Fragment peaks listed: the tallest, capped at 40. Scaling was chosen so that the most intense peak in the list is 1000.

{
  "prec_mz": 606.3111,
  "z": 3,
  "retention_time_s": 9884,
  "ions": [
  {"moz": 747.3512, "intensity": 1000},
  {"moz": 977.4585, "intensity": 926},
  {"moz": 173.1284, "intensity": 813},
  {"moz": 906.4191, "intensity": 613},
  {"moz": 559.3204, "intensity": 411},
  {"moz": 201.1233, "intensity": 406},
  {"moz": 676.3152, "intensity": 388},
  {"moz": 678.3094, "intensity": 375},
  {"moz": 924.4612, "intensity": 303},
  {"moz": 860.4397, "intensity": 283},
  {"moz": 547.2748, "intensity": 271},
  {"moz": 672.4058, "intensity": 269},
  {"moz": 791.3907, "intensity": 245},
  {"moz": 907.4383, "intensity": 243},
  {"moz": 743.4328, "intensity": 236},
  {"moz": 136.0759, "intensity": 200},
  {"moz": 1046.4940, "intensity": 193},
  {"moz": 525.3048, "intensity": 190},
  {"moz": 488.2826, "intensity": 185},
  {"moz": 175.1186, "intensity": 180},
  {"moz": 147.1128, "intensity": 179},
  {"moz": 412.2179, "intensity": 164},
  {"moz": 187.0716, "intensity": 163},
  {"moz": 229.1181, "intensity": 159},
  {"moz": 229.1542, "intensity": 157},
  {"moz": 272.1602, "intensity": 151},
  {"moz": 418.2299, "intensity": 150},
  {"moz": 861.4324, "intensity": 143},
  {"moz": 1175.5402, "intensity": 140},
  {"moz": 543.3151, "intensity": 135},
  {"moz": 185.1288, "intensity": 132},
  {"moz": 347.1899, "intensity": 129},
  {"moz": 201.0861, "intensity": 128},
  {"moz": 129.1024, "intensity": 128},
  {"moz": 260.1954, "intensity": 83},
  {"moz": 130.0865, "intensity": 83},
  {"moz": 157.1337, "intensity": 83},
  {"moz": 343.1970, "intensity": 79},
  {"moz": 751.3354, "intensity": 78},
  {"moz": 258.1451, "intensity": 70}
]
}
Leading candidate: SLASALVEGEIAEEAAEK
How sure: 99%
Close rivals: none found
Elemental formula: C77H129N19O31; Mass error: +0.7 ppm; Precursor neutral mass: 1815.911 Da
Peak identities: 747.3512 (y7) | 173.1284 (a2) | 201.1233 (b2) | 676.3152 (y6) | 860.4397 (y8) | 547.2748 (y5) | 1046.4940 (y10) | 525.3048 (b6-H2O) | 147.1128 (y1) | 412.2179 (b5-H2O) | 187.0716 (int EG) | 229.1181 (int VE) | 272.1602 (b3) | 418.2299 (y4) | 1175.5402 (y11) | 543.3151 (b6) | 185.1288 (int LA) | 347.1899 (y3) | 201.0861 (int AE) | 129.1024 (y1-H2O) | 130.0865 (y1-NH3) | 157.1337 (int LA-CO) | 343.1970 (int LASA) | 258.1451 (y2-H2O)

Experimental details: The specimen is from Homo sapiens. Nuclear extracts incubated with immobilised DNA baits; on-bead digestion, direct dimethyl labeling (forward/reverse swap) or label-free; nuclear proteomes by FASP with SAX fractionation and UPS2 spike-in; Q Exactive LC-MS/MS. The sample: material: peripheral blood mononuclear cell nuclear extract; treatment: none (nuclear proteome); extract: nuclear extract, FASP digest; method: label-free, SAX fractionation; fraction: SAX pH 3. Frag. method: HCD.